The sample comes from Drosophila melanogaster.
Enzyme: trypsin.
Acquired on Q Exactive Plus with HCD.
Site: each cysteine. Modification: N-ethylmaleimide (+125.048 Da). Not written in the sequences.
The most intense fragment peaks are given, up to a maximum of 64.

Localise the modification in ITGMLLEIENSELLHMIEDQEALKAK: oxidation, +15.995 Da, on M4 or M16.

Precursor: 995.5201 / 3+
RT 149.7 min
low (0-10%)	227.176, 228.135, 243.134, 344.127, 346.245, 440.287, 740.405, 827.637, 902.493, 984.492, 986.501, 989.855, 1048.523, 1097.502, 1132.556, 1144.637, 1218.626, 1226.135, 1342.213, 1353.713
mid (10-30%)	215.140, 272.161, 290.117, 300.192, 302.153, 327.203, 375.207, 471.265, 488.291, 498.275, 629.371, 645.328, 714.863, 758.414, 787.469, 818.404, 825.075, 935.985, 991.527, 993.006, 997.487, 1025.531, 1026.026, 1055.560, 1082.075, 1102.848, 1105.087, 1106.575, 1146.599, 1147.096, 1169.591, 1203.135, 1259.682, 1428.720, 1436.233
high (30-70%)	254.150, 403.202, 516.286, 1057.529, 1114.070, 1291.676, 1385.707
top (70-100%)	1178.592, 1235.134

Evidence: y19++ at 1114.070, y20++ at 1178.592 and y21++ at 1235.134. Fits M16. Does not fit M4. The site turns out to be M16: ITGMLLEIENSELLHM[Oxidation]IEDQEALKAK.

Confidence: 0.99
Annotation:
1178.592	y20++
1235.134	y21++
1114.070	y19++
403.202	b4
1057.529	y18++
516.286	b5
1385.707	y24++
254.150	b3-H2O
375.207	a4
215.140	b2
1203.135	y21-CH4SO++
993.006	y17++
488.291	a5
272.161	b3
1147.096	y20-CH4SO++ M+1
758.414	b7
290.117	int. TGM
1169.591	y20-H2O++
629.371	b6
787.469	y7
1428.720	y12
1026.026	y18-CH4SO++ M+1
498.275	b5-H2O
1146.599	y20-CH4SO++
1082.075	y19-CH4SO++
302.153	int. GML
935.985	y16++
1025.531	y18-CH4SO++
714.863	y12++
1436.233	y25++
346.245	y3
1353.713	y24-CH4SO++
243.134	int. LE
1048.523	y18-H2O++
740.405	b7-H2O
984.492	y17-NH3++
1226.135	y21-H2O++
227.176	int. LL
902.493	y8